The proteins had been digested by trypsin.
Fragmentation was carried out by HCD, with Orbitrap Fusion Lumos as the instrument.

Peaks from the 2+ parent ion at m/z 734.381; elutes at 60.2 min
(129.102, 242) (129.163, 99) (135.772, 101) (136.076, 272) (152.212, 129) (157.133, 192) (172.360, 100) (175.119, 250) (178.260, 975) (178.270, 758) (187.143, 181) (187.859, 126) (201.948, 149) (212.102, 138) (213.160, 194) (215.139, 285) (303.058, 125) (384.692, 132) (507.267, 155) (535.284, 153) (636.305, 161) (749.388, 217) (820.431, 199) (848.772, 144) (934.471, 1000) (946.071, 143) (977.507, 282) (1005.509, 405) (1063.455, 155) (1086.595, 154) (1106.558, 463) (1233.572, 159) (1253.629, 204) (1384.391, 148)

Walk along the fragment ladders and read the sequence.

Precursor m/z 734.381, charge 2+, neutral mass 1466.747 Da.

y series, C-terminal residue first, counted from water plus a proton (19.018):
y1 175.119: +156.101 = R
y 507.267: +332.148 = a gap, not read here
y 636.305: +129.038 = E
y 749.388: +113.083 = L/I
y 820.431: +71.043 = A
y 934.471: +114.040 = a mass that would fit N, or G + G
y 1005.509: +71.038 = A
y 1106.558: +101.049 = T
y 1253.629: +147.071 = F
Remainder from the last y ion to MH+: 214.13 = a gap consistent with L/I + T

Reading, N- to C-terminus: <214.13>FTA<114.040>ALE<332.148>R (unresolved stretches are given as masses). L = Leu or Ile.

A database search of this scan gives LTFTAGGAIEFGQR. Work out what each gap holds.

Gap 214.13 -> LT (214.132)
Gap 114.040 -> GG (114.043)
Gap 332.148 -> FGQ (332.148)
Peptide mass: 1466.752 Da (calculated).

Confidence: 99%
Matched peaks:
* 934.471 = y9
* 1106.558 = y11
* 1005.509 = y10
* 215.139 = b2
* 175.119 = y1
* 749.388 = y6
* 1253.629 = y12
* 820.431 = y7
* 187.143 = a2
* 636.305 = y5
* 507.267 = y4